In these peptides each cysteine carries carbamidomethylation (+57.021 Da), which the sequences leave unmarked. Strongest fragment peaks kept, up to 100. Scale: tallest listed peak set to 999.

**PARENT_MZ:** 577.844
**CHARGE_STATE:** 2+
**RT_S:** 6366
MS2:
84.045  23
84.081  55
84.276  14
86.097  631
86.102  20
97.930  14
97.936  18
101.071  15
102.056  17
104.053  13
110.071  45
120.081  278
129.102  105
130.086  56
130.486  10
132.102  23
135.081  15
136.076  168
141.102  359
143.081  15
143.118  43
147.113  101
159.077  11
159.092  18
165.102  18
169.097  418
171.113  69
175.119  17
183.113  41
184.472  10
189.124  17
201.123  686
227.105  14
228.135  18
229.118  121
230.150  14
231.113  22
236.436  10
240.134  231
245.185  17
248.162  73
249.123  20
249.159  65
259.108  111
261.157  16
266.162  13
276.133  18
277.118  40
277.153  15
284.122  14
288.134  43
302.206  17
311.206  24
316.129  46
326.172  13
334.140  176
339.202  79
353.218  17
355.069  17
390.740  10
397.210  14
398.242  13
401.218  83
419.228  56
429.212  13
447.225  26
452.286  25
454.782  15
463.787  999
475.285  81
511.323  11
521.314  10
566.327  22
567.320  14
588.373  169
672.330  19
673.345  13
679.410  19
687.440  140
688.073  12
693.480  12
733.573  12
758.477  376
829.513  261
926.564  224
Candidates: {"DLPAAVLNLTK": 0.99}
Modifications: none
Theoretical neutral mass: 1153.6707 Da
Share of listed intensity explained: 75%
Bonds covered: 8 of 10
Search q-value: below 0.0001
Species: Nematostella vectensis
Precursor neutral mass: 1153.673 Da
Assigned peaks:
immonium K-NH3	84.081
immonium L/I	86.097
y1-H2O	129.102
y1-NH3	130.086
PA-CO internal	141.102
AA internal	143.081
AV-CO internal	143.118
y1	147.113
PA internal	169.097
AV internal	171.113
a2	201.123
LN internal	228.135
b2	229.118
y2-H2O	230.150
PAA internal	240.134
y2	248.162
b3	326.172
PAAV internal	339.202
LPAA internal	353.218
b4	397.210
AVLN internal	398.242
PAAVL internal	452.286
y9-H2O^2	454.782
y9^2	463.787
y4	475.285
y10-H2O^2	511.323
PAAVLN internal	566.327
b6	567.320
y5	588.373
y6	687.440
y7	758.477
y8	829.513
y9	926.564

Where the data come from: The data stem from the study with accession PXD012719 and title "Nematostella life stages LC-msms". Derived from Nematostella vectensis. Enzymatic digestion was performed using trypsin. The mass spectrometer used was Q Exactive, with HCD as the fragmentation method.